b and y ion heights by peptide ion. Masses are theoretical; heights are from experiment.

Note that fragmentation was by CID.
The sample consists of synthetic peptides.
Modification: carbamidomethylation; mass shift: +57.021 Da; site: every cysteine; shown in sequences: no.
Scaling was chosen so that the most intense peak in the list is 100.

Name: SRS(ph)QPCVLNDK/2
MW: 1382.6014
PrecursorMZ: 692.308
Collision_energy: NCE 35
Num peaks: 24
244.140 19 b2
262.140 23 y2
318.629 2 b5++
376.183 32 y3
411.139 18 b3
448.178 6 b7++
487.242 9 y8++
489.267 50 y4
504.720 4 b8++
539.197 16 b4
561.742 5 b9++
588.335 12 y5
619.255 20 b10++
636.250 11 b5
648.792 19 y10++
748.366 2 y6
796.281 6 b6
845.419 100 y7
895.349 30 b7
973.477 15 y8
1008.433 59 b8
1122.476 22 b9
1140.475 16 y9
1237.503 28 b10

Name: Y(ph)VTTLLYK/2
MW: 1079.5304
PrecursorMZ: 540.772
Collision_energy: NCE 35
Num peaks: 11
310.176 27 y2
343.105 30 b2
423.260 32 y3
444.153 15 b3
536.344 3 y4
637.392 20 y5
658.285 10 b5
738.440 100 y6
771.369 22 b6
837.508 1 y7
934.432 21 b7

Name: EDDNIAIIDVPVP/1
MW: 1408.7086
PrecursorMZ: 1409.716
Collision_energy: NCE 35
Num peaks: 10
587.231 3 b5
639.371 3 y6
658.268 4 b6
752.455 3 y7
771.352 4 b7
884.436 7 b8
999.463 13 b9
1098.531 100 b10
1195.584 2 b11
1294.652 35 b12

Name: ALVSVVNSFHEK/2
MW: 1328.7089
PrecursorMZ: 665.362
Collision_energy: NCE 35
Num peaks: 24
276.155 6 y2
284.197 8 b3
371.229 9 b4
381.182 1 y6++
413.214 11 y3
430.717 3 y7++
470.297 11 b5
480.251 4 y8++
523.767 35 y9++
560.283 12 y4
569.366 6 b6
573.301 77 y10++
629.843 6 y11++
647.315 27 y5
683.409 1 b7
761.358 53 y6
770.441 3 b8
860.426 100 y7
917.509 1 b9
959.495 23 y8
1046.526 55 y9
1054.568 13 b10
1145.595 13 y10
1183.611 7 b11

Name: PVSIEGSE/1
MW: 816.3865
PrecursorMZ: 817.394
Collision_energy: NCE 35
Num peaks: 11
235.092 1 y2
284.160 20 b3
292.114 6 y3
397.245 23 b4
421.157 33 y4
526.287 100 b5
534.241 26 y5
583.309 25 b6
621.273 56 y6
670.341 36 b7
720.341 4 y7

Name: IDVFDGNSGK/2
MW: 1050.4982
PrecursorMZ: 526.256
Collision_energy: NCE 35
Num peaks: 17
204.134 2 y2
229.118 38 b2
291.166 3 y3
328.187 30 b3
405.209 2 y4
412.201 19 y8++
462.231 23 y5
469.714 4 y9++
475.255 12 b4
577.258 55 y6
590.282 10 b5
647.304 2 b6
724.326 100 y7
761.346 1 b7
823.394 86 y8
848.378 1 b8
938.421 16 y9

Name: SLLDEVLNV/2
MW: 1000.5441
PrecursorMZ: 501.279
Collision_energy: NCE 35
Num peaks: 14
201.123 5 b2
232.129 23 y2
314.207 9 b3
345.213 42 y3
429.234 73 b4
444.282 100 y4
558.277 41 b5
573.324 5 y5
657.345 42 b6
688.351 8 y6
770.429 28 b7
801.435 13 y7
884.472 28 b8
914.519 2 y8

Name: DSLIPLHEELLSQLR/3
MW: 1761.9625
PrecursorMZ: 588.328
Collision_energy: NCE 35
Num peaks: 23
203.066 3 b2
288.203 3 y2
308.692 2 y5++
316.150 14 b3
416.262 4 y3
429.234 20 b4
429.756 4 y7++
503.294 14 y4
517.761 2 b9++
562.807 2 y9++
574.303 6 b10++
616.378 7 y5
619.349 1 y10++
630.845 12 b11++
667.875 100 y11++
674.361 4 b12++
724.417 64 y12++
729.462 4 y6
738.391 4 b13++
780.959 39 y13++
794.933 2 b14++
1034.515 1 b9
1147.599 2 b10

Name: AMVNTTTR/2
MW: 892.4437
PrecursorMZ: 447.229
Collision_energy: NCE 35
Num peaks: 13
175.119 28 y1
203.085 47 b2
276.167 5 y2
302.153 21 b3
346.190 20 y6++
377.214 14 y3
411.711 11 y7++
416.196 10 b4
478.262 15 y4
517.244 6 b5
592.305 57 y5
618.292 3 b6
691.373 100 y6

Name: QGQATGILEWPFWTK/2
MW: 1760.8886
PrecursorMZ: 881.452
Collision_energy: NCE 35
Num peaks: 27
314.146 4 b3
385.183 4 b4
434.240 11 y3
486.231 4 b5
581.308 4 y4
610.329 4 y9++
638.840 16 y10++
656.336 11 b7
678.361 93 y5
689.364 2 y11++
724.882 7 y12++
769.420 13 b8
788.912 11 y13++
817.422 20 y14++
864.440 100 y6
898.463 16 b9
993.483 44 y7
1084.542 27 b10
1106.567 78 y8
1181.595 4 b11
1219.651 9 y9
1276.672 36 y10
1328.663 4 b12
1377.720 18 y11
1448.757 13 y12
1514.743 4 b13
1615.790 7 b14

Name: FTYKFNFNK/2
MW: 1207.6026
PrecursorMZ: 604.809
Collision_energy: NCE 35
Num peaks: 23
249.123 29 b2
261.156 29 y2
261.637 9 y4++
270.644 6 b4++
335.171 2 y5++
344.179 10 b5++
399.219 8 y6++
401.200 10 b6++
408.224 39 y3
412.187 10 b3
474.734 11 b7++
480.751 100 y7++
522.267 18 y4
531.756 61 b8++
540.282 23 b4
669.336 26 y5
687.350 16 b5
797.430 53 y6
801.393 35 b6
948.461 30 b7
960.494 90 y7
1061.542 17 y8
1062.504 31 b8

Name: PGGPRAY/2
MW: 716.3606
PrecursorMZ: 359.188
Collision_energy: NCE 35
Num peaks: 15
155.081 16 b2
182.081 6 y1
212.103 7 b3
233.132 5 b5++
253.118 3 y2
268.651 10 b6++
282.150 7 y5++
309.156 2 b4
310.661 2 y6++
409.219 1 y3
465.257 3 b5
506.272 12 y4
536.294 5 b6
563.294 56 y5
620.315 100 y6

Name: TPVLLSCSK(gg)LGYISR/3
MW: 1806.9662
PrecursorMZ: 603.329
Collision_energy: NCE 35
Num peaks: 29
175.119 1 y1
199.108 5 b2
262.151 13 y2
298.176 14 b3
354.706 3 y6++
375.235 20 y3
411.260 18 b4
475.775 10 y7++
519.291 12 y8++
524.344 27 b5
538.298 31 y4
550.792 11 b9++
595.320 100 y5
611.376 3 b6
635.845 6 b11++
642.822 32 y10++
699.364 59 y11++
708.404 64 y6
717.376 9 b12++
755.906 40 y12++
771.407 9 b7
773.919 5 b13++
805.440 36 y13++
817.435 5 b14++
853.967 4 y14++
858.439 5 b8
950.542 2 y7
1037.574 3 y8
1100.577 3 b9

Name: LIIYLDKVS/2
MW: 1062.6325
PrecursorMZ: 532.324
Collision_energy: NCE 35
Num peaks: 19
205.118 5 y2
227.175 29 b2
333.213 3 y3
340.259 13 b3
362.697 2 y6++
419.239 28 y7++
430.268 17 b7++
448.240 16 y4
475.781 14 y8++
479.802 91 b8++
503.323 20 b4
561.324 18 y5
616.407 12 b5
724.388 43 y6
731.434 19 b6
837.472 84 y7
859.529 58 b7
950.556 2 y8
958.597 100 b8